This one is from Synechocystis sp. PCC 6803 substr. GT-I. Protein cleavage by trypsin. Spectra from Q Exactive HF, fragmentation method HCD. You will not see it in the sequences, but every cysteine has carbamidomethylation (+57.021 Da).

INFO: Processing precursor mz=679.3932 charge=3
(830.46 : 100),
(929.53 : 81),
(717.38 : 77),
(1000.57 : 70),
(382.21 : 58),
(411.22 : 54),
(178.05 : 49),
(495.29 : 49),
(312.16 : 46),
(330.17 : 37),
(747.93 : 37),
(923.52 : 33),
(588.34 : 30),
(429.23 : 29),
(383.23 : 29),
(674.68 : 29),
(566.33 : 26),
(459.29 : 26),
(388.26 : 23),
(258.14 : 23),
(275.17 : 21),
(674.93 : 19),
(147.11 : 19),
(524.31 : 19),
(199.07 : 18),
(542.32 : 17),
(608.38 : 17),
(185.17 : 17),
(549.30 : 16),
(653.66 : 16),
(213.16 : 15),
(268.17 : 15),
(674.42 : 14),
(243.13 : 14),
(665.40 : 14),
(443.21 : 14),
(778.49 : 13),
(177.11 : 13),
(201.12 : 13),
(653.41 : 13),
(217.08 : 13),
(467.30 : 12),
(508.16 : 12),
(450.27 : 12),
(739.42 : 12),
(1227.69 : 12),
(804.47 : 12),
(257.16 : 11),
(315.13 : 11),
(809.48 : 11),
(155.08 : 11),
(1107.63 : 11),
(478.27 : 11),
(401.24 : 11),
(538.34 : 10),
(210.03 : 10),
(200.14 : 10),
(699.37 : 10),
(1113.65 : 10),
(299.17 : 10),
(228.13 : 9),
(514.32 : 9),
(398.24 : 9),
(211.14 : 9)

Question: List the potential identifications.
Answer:
#1 ESLVLPGLNLAVLEEALQK	99%

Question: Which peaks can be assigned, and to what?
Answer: 830.46 -> y7, 929.53 -> y8, 717.38 -> y6, 1000.57 -> y9, 382.21 -> internal PGLN, 411.22 -> b4-H2O, 495.29 -> internal PGLNL, 312.16 -> b3-H2O, 330.17 -> b3, 747.93 -> y14^2, 923.52 -> b9, 588.34 -> y5, 429.23 -> b4, 566.33 -> internal PGLNLA, 459.29 -> y4, 388.26 -> y3, 258.14 -> y2-NH3, 275.17 -> y2, 147.11 -> y1, 524.31 -> b5-H2O, 199.07 -> b2-H2O, 542.32 -> b5, 185.17 -> internal LV-CO, 213.16 -> internal LV, 268.17 -> internal LPG, 243.13 -> internal LE, 443.21 -> internal LEEA, 201.12 -> internal SL, 217.08 -> b2, 739.42 -> y14-NH3^2, 1227.69 -> y11, 804.47 -> y15^2, 257.16 -> y2-H2O, 809.48 -> b8, 155.08 -> internal PG, 401.24 -> a4, 200.14 -> internal LN-CO, 699.37 -> y6-H2O, 1113.65 -> y10, 299.17 -> internal NLA, 228.13 -> internal LN, 514.32 -> a5, 398.24 -> internal GLNL, 211.14 -> internal LP